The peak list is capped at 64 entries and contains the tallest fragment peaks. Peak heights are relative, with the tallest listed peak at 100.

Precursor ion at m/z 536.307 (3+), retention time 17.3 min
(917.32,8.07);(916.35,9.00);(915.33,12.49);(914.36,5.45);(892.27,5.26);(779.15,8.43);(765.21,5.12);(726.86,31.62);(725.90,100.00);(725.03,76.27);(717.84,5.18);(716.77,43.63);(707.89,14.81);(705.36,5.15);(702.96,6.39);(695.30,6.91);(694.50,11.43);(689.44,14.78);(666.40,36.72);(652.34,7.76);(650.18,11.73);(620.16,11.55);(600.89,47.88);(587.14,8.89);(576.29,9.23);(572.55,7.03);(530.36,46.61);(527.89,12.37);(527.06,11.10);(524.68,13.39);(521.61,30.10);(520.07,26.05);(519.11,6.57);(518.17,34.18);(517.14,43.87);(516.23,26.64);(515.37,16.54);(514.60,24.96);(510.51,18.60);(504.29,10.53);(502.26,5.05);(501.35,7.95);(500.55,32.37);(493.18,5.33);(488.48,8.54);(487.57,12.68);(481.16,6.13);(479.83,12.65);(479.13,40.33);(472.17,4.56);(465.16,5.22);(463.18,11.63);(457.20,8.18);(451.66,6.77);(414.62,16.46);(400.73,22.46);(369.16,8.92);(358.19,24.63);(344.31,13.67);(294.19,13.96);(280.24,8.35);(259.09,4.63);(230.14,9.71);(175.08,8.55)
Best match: [+229.1629]-K[+229.1629]QIEDQMTR
Confidence: confident
Mods: a TMT 6/10/11-plex tag on the N-terminus and a TMT 6/10/11-plex tag on K1 | Cleavages seen: 7 of 8 | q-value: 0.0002 | Residues whose order the peaks leave open: D5-Q6
Identified fragments:
y1	175.08
b1^2+	294.19
b2^2+	358.19
b4^2+	479.13
b5-H2O^2+	527.89
precursor-H2O^3+	530.36
b6^2+	600.89
y5	650.18
b7^2+	666.40
b8-H2O^2+	707.89
b8^2+	716.77
y6	779.15
y7	892.27

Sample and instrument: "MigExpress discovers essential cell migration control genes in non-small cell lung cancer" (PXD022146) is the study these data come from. The biological material was derived from Homo sapiens. Proteomes of 54 non-small cell lung cancer cell lines, classed by measured migration speed, were profiled to find genes whose expression differs between fast- and slow-migrating cells. Cell lines were multiplexed with TMT10plex together with a pooled reference, and each plex was fractionated before LC-MS. Sample conditions: material: cultured cells (cell lysate); medium: RPMI with 10% FBS. Proteins were digested with trypsin. Which instrument and fragmentation? Orbitrap Fusion Lumos and CID. Low-resolution MS/MS; allow 0.5 m/z on fragment masses.